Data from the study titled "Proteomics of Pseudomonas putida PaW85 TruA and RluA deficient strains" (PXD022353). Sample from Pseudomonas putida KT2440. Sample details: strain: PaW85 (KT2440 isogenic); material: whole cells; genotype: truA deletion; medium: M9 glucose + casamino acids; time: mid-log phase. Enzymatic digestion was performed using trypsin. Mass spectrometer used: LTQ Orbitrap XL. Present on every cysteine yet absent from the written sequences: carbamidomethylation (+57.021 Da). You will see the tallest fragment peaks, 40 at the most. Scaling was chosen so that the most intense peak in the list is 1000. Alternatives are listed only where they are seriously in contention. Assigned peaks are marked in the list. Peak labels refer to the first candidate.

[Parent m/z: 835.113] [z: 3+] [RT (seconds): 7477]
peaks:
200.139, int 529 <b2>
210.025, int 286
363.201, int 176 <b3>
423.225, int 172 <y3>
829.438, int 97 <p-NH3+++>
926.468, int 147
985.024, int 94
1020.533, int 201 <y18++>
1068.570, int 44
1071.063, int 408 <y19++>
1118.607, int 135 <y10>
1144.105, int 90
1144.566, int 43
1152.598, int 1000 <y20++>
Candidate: AKYTGTEQQHLKGNNIALIFEK
Chance of being right: 60%
Measured neutral mass: 2502.317 Da